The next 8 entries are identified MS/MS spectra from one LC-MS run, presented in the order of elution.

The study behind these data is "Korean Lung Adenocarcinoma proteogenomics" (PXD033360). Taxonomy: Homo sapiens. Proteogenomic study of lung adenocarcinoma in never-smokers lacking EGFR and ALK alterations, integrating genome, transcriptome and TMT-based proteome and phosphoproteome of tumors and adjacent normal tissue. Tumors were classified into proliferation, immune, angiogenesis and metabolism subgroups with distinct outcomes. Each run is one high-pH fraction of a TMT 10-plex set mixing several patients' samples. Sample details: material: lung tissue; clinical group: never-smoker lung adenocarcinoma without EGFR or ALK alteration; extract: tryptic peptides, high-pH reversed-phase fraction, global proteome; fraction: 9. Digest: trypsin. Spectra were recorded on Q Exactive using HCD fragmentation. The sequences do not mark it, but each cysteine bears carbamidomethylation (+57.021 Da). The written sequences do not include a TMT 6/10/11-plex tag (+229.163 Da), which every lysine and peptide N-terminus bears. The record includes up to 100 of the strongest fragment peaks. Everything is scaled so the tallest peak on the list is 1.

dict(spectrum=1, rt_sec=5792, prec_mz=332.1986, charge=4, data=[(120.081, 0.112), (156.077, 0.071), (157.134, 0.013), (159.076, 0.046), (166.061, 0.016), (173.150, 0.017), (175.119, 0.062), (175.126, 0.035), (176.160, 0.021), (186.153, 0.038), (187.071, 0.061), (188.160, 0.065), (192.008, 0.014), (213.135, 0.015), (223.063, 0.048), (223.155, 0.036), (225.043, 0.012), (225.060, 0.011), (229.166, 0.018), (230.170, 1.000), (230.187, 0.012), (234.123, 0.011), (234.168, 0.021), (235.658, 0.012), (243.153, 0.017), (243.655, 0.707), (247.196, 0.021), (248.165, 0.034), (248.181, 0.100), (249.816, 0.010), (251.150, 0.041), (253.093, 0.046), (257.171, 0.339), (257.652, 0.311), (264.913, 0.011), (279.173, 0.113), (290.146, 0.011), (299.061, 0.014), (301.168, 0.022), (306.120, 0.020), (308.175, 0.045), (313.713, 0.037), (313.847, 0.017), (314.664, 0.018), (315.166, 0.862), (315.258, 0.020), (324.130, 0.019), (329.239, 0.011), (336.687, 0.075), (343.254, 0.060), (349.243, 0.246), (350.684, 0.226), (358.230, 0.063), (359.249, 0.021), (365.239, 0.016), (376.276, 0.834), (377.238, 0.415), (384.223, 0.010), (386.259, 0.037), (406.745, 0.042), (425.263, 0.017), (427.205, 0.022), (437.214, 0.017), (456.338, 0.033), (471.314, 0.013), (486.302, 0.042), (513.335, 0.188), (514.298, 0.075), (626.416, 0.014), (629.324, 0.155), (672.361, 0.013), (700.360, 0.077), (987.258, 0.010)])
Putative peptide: FHDALHK
Estimated confidence: 99%
PTMs: only the fixed ones; Mass error: -0.3 ppm; Order not fixed by the main ion series: none
What each peak is: 376.28 = y1, 513.34 = y2, 257.17 = y2(2+), 626.42 = y3, 313.71 = y3(2+), 175.12 = y4(4+), 406.75 = y5(2+), 377.24 = b1, 514.30 = b2, 257.65 = b2(2+), 629.32 = b3, 315.17 = b3(2+), 700.36 = b4, 350.68 = b4(2+), 359.25 = y1-NH3, 349.24 = a1, 486.30 = a2, 159.08 = DA-CO internal, 187.07 = DA internal, 223.16 = LH-CO internal, 251.15 = LH internal, 253.09 = HD internal, 324.13 = HDA internal, 437.21 = HDAL internal, 120.08 = imm. F, 230.17 = tag ion

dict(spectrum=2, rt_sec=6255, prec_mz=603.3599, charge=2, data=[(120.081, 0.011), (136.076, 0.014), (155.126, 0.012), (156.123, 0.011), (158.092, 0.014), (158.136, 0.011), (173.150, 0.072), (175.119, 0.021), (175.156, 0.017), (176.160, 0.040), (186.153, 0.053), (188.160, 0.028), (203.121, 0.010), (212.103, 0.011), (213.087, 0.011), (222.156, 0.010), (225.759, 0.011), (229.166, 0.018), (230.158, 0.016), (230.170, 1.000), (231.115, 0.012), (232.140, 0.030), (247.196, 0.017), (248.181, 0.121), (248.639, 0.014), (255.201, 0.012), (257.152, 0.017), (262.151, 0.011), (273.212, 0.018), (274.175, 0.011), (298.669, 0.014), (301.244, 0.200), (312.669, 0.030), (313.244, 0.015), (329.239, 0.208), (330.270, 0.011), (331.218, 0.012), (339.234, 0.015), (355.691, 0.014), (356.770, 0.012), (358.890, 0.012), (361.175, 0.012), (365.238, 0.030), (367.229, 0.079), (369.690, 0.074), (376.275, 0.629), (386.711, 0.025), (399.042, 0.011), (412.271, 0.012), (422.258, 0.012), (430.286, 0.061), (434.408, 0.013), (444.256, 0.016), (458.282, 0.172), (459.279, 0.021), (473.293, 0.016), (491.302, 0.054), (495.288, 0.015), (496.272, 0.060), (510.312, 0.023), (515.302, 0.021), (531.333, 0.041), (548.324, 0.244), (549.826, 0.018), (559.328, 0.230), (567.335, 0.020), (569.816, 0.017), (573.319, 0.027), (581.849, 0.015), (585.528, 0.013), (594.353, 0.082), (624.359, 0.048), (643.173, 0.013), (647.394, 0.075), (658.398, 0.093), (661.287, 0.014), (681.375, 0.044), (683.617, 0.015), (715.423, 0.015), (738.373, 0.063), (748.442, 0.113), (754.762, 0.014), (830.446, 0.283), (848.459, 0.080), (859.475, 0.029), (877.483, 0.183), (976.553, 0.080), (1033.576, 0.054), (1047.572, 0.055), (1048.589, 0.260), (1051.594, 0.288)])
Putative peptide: VETVGDK
Estimated confidence: 99%
PTMs: only the fixed ones; Mass error: -1.4 ppm; Order not fixed by the main ion series: none
What each peak is: 376.28 = y1, 491.30 = y2, 548.32 = y3, 647.39 = y4, 748.44 = y5, 877.48 = y6, 329.24 = b1, 458.28 = b2, 559.33 = b3, 658.40 = b4, 715.42 = b5, 830.45 = b6, 473.29 = y2-H2O, 859.48 = y6-H2O, 301.24 = a1, 430.29 = a2, 531.33 = a3, 594.35 = prec-H2O(2+), 230.17 = tag ion

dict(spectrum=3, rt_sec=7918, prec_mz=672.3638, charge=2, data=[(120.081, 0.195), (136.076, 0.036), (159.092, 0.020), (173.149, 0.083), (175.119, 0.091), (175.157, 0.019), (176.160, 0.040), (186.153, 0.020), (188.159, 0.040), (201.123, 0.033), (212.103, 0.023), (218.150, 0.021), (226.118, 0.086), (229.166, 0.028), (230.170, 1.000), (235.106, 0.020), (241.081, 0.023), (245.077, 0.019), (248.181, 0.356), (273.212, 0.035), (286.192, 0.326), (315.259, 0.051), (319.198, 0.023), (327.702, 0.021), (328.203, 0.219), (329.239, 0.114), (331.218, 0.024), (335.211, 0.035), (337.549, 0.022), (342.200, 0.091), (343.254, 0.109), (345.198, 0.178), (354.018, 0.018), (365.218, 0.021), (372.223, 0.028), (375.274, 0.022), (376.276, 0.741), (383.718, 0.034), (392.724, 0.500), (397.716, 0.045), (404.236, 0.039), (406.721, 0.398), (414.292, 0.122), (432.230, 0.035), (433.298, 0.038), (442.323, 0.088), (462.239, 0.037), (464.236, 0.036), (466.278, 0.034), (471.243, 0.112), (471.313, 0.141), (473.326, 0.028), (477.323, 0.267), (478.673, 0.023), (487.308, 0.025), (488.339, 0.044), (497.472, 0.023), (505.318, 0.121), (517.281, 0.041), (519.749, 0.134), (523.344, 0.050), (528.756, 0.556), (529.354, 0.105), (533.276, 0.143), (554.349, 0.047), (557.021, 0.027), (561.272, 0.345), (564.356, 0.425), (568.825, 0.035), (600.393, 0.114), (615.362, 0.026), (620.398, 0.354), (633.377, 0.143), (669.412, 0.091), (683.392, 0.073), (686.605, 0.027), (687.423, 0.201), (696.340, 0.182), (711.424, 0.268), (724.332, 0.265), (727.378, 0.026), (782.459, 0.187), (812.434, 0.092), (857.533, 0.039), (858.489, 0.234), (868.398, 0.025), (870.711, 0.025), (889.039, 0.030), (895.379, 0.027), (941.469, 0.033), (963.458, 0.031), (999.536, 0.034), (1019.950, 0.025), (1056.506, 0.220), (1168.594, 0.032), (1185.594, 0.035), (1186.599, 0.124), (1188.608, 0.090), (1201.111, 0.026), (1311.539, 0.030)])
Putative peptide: DSEYPFK
Estimated confidence: 98%
PTMs: only the fixed ones; Mass error: -3.3 ppm; Order not fixed by the main ion series: none
What each peak is: 376.28 = y1, 523.34 = y2, 620.40 = y3, 999.54 = y6, 345.20 = b1, 432.23 = b2, 561.27 = b3, 724.33 = b4, 383.72 = y4-NH3(2+), 404.24 = a2, 533.28 = a3, 696.34 = a4, 120.08 = imm. F, 136.08 = imm. Y, 230.17 = tag ion

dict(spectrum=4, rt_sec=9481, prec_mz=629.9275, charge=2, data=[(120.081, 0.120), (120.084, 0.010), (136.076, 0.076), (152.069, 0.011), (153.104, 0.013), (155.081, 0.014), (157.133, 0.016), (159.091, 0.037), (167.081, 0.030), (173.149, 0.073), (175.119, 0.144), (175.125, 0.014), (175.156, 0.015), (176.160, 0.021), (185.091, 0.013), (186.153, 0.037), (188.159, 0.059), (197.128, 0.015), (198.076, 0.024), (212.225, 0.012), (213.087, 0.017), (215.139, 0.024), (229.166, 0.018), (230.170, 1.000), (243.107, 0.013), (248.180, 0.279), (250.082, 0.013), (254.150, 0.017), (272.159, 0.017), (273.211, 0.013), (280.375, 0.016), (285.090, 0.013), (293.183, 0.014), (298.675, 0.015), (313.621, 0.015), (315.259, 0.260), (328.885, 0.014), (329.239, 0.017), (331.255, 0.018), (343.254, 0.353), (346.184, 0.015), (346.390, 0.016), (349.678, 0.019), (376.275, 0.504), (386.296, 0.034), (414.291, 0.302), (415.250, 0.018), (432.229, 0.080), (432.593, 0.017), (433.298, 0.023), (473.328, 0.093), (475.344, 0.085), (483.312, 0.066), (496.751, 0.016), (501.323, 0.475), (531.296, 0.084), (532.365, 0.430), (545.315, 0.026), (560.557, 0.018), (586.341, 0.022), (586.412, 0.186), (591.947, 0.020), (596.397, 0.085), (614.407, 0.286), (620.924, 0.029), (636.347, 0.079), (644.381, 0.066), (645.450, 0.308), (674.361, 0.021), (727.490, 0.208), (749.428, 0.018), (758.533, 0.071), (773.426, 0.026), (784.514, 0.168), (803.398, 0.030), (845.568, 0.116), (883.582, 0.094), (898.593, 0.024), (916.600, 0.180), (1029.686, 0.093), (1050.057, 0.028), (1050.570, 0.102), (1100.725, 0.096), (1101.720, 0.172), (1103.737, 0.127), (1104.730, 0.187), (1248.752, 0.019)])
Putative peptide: LASIIGVK
Estimated confidence: 99%
PTMs: only the fixed ones; Mass error: -1.7 ppm; Order not fixed by the main ion series: none
What each peak is: 376.28 = y1, 475.34 = y2, 532.37 = y3, 645.45 = y4, 758.53 = y5, 845.57 = y6, 916.60 = y7, 343.25 = b1, 414.29 = b2, 501.32 = b3, 614.41 = b4, 727.49 = b5, 784.51 = b6, 883.58 = b7, 898.59 = y7-H2O, 483.31 = b3-H2O, 596.40 = b4-H2O, 315.26 = a1, 386.30 = a2, 473.33 = a3, 586.41 = a4, 620.92 = prec-H2O(2+), 254.15 = ASI-H2O internal, 272.16 = ASI internal, 230.17 = tag ion

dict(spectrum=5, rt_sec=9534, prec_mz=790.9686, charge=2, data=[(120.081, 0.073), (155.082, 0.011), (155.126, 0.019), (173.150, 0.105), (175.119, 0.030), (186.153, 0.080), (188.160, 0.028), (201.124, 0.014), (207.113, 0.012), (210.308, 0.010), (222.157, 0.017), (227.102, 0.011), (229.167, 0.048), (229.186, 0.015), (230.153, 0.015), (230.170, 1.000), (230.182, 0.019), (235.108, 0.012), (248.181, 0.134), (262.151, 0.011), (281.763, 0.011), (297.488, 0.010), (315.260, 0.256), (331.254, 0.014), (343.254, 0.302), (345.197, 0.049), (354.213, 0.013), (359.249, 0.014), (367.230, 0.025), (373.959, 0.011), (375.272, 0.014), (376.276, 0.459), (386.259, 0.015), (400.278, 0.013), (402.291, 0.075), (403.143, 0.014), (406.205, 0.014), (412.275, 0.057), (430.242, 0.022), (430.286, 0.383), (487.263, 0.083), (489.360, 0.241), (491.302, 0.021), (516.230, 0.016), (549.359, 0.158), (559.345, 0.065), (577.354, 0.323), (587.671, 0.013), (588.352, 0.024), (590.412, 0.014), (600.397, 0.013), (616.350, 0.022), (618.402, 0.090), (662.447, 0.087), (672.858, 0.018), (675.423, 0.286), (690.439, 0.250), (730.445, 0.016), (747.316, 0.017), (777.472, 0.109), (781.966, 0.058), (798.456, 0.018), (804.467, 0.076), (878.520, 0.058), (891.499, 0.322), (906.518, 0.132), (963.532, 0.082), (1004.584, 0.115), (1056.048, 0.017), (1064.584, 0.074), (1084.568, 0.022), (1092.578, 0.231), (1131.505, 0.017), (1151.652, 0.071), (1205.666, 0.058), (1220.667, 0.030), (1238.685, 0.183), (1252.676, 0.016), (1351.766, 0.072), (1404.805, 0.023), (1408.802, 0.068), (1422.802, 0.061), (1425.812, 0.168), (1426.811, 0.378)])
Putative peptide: LSFISEGEIK
Estimated confidence: 99%
PTMs: only the fixed ones; Mass error: -0.0 ppm; Order not fixed by the main ion series: none
What each peak is: 376.28 = y1, 489.36 = y2, 618.40 = y3, 675.42 = y4, 804.47 = y5, 891.50 = y6, 1004.58 = y7, 1151.65 = y8, 1238.69 = y9, 343.25 = b1, 430.29 = b2, 577.35 = b3, 690.44 = b4, 777.47 = b5, 906.52 = b6, 963.53 = b7, 1092.58 = b8, 1205.67 = b9, 359.25 = y1-NH3, 600.40 = y3-H2O, 1220.67 = y9-H2O, 412.28 = b2-H2O, 559.35 = b3-H2O, 315.26 = a1, 402.29 = a2, 549.36 = a3, 662.45 = a4, 878.52 = a6, 1064.58 = a8, 781.97 = prec-H2O(2+), 201.12 = IS internal, 207.11 = SF-CO internal, 235.11 = SF internal, 403.14 = SEGE internal, 120.08 = imm. F, 230.17 = tag ion

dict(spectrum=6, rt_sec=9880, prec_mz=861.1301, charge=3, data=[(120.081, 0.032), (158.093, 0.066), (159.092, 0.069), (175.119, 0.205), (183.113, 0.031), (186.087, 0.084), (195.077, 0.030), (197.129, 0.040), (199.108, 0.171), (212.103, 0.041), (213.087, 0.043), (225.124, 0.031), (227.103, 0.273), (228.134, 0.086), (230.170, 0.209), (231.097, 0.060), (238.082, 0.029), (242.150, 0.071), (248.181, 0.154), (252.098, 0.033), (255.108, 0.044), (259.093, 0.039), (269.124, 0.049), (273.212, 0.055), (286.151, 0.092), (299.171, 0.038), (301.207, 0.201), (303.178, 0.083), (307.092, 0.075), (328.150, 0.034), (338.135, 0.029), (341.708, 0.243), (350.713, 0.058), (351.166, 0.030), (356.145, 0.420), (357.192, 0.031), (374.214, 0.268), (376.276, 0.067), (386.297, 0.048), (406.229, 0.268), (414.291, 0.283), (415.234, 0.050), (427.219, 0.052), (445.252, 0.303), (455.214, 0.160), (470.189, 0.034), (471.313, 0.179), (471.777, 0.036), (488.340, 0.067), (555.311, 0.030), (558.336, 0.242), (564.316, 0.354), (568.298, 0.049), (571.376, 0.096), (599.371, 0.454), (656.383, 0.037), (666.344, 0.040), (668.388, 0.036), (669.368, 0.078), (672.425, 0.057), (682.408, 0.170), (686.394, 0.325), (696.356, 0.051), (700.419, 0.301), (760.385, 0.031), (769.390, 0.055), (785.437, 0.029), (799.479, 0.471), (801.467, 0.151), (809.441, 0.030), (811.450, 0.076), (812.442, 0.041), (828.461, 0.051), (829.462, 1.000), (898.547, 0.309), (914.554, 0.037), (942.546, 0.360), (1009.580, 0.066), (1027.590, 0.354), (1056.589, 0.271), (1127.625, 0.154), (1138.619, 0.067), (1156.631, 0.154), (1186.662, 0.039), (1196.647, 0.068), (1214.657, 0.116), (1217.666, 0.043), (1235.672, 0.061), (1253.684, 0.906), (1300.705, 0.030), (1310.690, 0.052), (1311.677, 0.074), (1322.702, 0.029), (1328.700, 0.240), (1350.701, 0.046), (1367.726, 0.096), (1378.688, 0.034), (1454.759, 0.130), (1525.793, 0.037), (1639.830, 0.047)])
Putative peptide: AIGQTELNASNPEEVLQLAAQR
Estimated confidence: 99%
PTMs: only the fixed ones; Mass error: -1.0 ppm; Order not fixed by the main ion series: none
What each peak is: 175.12 = y1, 303.18 = y2, 374.21 = y3, 445.25 = y4, 558.34 = y5, 686.39 = y6, 799.48 = y7, 898.55 = y8, 1027.59 = y9, 1156.63 = y10, 1253.68 = y11, 1367.73 = y12, 1454.76 = y13, 1525.79 = y14, 1639.83 = y15, 301.21 = b1, 414.29 = b2, 471.31 = b3, 599.37 = b4, 700.42 = b5, 829.46 = b6, 942.55 = b7, 1056.59 = b8, 1127.63 = b9, 1214.66 = b10, 1328.70 = b11, 158.09 = y1-NH3, 286.15 = y2-NH3, 357.19 = y3-NH3, 669.37 = y6-NH3, 1009.58 = y9-H2O, 1138.62 = y10-H2O, 1235.67 = y11-H2O, 1350.70 = y12-NH3, 682.41 = b5-H2O, 811.45 = b6-H2O, 812.44 = b6-NH3, 1196.65 = b10-H2O, 1310.69 = b11-H2O, 1311.68 = b11-NH3, 273.21 = a1, 386.30 = a2, 571.38 = a4, 672.43 = a5, 801.47 = a6, 914.55 = a7, 1186.66 = a10, 1300.71 = a11, 186.09 = GQ internal, 199.11 = PE-CO internal, 212.10 = NP internal, 213.09 = TE-H2O internal, 227.10 = PE internal, 228.13 = LN internal, 231.10 = TE internal, 242.15 = LQ internal, 259.09 = EE internal, 299.17 = IGQ internal, 338.14 = PEE-H2O internal, 356.15 = PEE internal, 455.21 = PEEV internal, 470.19 = NPEE internal, 568.30 = PEEVL internal, 696.36 = PEEVLQ internal, 230.17 = tag ion

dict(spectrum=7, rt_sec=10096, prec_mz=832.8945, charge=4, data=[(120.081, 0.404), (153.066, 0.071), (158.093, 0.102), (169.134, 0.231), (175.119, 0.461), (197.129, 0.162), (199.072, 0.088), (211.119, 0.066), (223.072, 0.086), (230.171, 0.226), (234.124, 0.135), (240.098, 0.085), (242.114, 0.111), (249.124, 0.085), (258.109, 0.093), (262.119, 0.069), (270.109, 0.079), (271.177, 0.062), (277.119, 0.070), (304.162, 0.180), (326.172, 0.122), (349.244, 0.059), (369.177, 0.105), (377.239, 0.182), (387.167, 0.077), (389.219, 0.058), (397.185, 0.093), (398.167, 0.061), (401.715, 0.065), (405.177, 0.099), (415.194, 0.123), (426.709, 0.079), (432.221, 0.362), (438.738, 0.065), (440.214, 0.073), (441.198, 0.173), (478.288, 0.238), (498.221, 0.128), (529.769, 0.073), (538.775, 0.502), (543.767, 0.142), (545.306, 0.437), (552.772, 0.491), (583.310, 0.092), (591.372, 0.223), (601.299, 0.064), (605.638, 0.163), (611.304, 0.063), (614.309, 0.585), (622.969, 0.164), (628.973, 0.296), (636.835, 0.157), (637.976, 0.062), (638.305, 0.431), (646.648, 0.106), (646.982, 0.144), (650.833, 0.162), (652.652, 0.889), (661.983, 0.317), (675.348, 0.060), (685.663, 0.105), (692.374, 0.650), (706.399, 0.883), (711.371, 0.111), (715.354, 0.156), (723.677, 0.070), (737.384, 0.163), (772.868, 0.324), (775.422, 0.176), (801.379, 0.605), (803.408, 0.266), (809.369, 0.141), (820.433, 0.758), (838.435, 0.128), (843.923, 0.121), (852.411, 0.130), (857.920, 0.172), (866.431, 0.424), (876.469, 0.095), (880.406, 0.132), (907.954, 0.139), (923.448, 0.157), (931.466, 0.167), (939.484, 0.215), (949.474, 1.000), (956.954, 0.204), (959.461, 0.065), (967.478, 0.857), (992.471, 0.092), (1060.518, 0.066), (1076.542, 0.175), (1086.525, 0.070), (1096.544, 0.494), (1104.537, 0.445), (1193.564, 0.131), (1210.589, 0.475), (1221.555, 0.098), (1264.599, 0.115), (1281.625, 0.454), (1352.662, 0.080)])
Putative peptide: FTLDCTHPVEDGIM(+15.99)DAANFEQFLQER
Estimated confidence: 99%
PTMs: oxidation on M14; Mass error: +3.3 ppm; Order not fixed by the main ion series: M14-D15
What each peak is: 175.12 = y1, 304.16 = y2, 432.22 = y3, 545.31 = y4, 692.37 = y5, 820.43 = y6, 949.47 = y7, 1096.54 = y8, 1210.59 = y9, 1281.63 = y10, 1352.66 = y11, 377.24 = b1, 478.29 = b2, 591.37 = b3, 706.40 = b4, 866.43 = b5, 967.48 = b6, 1104.54 = b7, 552.77 = b7(2+), 601.30 = b8(2+), 650.83 = b9(2+), 715.35 = b10(2+), 772.87 = b11(2+), 801.38 = b12(2+), 857.92 = b13(2+), 158.09 = y1-NH3, 415.19 = y3-NH3, 675.35 = y5-NH3, 803.41 = y6-NH3, 401.72 = y6-H2O(2+), 931.47 = y7-H2O, 1193.56 = y9-NH3, 1264.60 = y10-NH3, 1086.53 = b7-H2O, 543.77 = b7-H2O(2+), 349.24 = a1, 838.44 = a5, 939.48 = a6, 1076.54 = a7, 169.13 = PV-CO internal, 197.13 = PV internal, 234.12 = NF-CO internal, 240.10 = EQ-H2O internal, 249.12 = FE-CO internal, 258.11 = EQ internal, 262.12 = NF internal, 277.12 = FE internal, 326.17 = PVE internal, 387.17 = FEQ-H2O internal, 389.22 = QFL internal, 405.18 = FEQ internal, 441.20 = PVED internal, 498.22 = PVEDG internal, 611.30 = PVEDGI internal, 120.08 = imm. F, 230.17 = tag ion

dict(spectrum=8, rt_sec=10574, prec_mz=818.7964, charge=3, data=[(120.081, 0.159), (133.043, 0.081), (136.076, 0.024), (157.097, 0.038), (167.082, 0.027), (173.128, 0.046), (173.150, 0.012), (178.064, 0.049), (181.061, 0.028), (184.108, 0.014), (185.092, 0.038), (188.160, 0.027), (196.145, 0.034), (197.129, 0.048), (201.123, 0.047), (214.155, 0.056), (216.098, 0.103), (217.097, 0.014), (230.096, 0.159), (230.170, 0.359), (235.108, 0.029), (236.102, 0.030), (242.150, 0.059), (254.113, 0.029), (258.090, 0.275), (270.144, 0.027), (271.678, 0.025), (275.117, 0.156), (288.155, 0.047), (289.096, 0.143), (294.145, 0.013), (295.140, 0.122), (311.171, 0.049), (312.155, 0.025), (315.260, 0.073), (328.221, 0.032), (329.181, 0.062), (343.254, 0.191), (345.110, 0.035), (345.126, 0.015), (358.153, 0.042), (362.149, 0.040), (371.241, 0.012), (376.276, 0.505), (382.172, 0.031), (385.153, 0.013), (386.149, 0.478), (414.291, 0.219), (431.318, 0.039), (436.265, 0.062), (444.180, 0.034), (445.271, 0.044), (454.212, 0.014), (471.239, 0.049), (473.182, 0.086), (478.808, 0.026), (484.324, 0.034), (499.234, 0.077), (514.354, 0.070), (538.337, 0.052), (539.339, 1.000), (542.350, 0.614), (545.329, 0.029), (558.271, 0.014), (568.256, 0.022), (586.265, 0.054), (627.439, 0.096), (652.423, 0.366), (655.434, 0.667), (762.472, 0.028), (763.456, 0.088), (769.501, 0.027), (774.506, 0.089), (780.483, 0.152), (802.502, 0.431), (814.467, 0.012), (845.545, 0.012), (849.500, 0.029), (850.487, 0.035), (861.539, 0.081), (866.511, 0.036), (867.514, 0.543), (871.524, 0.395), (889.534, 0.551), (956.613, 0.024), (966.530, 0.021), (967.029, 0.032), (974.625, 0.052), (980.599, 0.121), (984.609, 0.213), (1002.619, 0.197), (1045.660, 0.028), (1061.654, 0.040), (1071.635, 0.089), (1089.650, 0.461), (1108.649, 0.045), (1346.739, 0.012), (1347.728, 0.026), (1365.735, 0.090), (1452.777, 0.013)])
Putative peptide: IAQLFSISPCQISQIYK
Estimated confidence: 99%
PTMs: only the fixed ones; Mass error: -3.4 ppm; Order not fixed by the main ion series: P9-C10
What each peak is: 376.28 = y1, 539.34 = y2, 652.42 = y3, 780.48 = y4, 867.51 = y5, 980.60 = y6, 1108.65 = y7, 1365.74 = y9, 1452.78 = y10, 343.25 = b1, 414.29 = b2, 542.35 = b3, 655.43 = b4, 802.50 = b5, 889.53 = b6, 1002.62 = b7, 1089.65 = b8, 1346.74 = b10, 762.47 = y4-H2O, 763.46 = y4-NH3, 849.50 = y5-H2O, 850.49 = y5-NH3, 1347.73 = y9-H2O, 871.52 = b6-H2O, 984.61 = b7-H2O, 1071.64 = b8-H2O, 315.26 = a1, 514.35 = a3, 627.44 = a4, 774.51 = a5, 861.54 = a6, 974.63 = a7, 1061.65 = a8, 157.10 = SP-CO internal, 167.08 = SP-H2O internal, 173.13 = SI-CO internal, 185.09 = SP internal, 201.12 = SI internal, 214.16 = QL-CO internal, 216.10 = SQ internal, 217.10 = FS-H2O internal, 230.10 = PC-CO internal, 235.11 = FS internal, 242.15 = QL internal, 258.09 = PC internal, 270.14 = SIS-H2O internal, 288.16 = SIS internal, 289.10 = CQ internal, 311.17 = QIS-H2O internal, 329.18 = QIS internal, 345.13 = SPC internal, 386.15 = PCQ internal, 473.18 = SPCQ internal, 499.23 = PCQI internal, 586.27 = PCQIS internal, 120.08 = imm. F, 133.04 = imm. C(cam), 136.08 = imm. Y, 230.17 = tag ion